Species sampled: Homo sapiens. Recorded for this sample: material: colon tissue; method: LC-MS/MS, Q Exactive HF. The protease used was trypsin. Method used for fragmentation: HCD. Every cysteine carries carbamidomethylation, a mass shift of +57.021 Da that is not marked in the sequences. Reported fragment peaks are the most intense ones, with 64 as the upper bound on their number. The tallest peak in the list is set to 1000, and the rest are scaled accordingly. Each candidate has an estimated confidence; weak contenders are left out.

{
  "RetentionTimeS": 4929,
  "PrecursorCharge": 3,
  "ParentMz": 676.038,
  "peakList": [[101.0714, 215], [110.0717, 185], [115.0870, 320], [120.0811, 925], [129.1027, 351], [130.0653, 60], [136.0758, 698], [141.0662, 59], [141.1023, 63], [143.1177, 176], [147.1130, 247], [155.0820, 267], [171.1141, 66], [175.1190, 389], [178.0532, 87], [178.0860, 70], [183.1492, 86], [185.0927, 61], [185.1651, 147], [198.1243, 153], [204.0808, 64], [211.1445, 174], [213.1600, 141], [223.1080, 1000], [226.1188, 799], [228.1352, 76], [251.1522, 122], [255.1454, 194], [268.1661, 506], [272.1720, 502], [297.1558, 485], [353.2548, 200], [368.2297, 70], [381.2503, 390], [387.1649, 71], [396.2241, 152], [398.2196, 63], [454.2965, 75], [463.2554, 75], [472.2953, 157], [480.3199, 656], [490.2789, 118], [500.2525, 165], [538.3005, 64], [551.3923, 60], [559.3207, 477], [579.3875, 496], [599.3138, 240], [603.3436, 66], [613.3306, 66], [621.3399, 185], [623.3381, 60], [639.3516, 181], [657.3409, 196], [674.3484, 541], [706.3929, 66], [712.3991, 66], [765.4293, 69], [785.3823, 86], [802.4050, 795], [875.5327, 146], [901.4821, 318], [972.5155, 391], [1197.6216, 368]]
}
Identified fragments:
m/z 101.0714: immonium Q
m/z 136.0758: immonium Y
m/z 143.1177: internal GL-CO
m/z 155.0820: internal PG
m/z 171.1141: internal GL
m/z 175.1190: y_1
m/z 183.1492: internal LP-CO
m/z 185.1651: internal LV-CO
m/z 198.1243: internal PQ-CO
m/z 211.1445: internal LP
m/z 213.1600: internal LV
m/z 223.1080: a_2
m/z 226.1188: internal PQ
m/z 228.1352: y_4-NH3 2+
m/z 255.1454: y_2-NH3
m/z 268.1661: internal PGL
m/z 272.1720: y_2
m/z 297.1558: internal PQA
m/z 368.2297: y_3-NH3
m/z 381.2503: internal PGLL
m/z 387.1649: b_4-H2O
m/z 396.2241: internal VPQA
m/z 480.3199: internal PGLLV
m/z 500.2525: b_5-H2O
m/z 559.3207: y_5
m/z 579.3875: internal PGLLVV
m/z 599.3138: y_11 2+
m/z 613.3306: b_6-H2O
m/z 674.3484: y_6
m/z 712.3991: b_7-H2O
m/z 785.3823: y_7-NH3
m/z 802.4050: y_7
m/z 901.4821: y_8
m/z 972.5155: y_9
m/z 1197.6216: y_11
Proposed peptide: SYPGLLVVPQAVQDSSLPR
Probability correct: 0.99
Mods: none
Elemental formula: C91H148N24O28
Intensity explained: 72%
Backbone bonds with an ion: 8 of 18
Observed mass: 2025.092 Da
Residues the ladder does not order: S1-V8, P9-Q10, S15-L17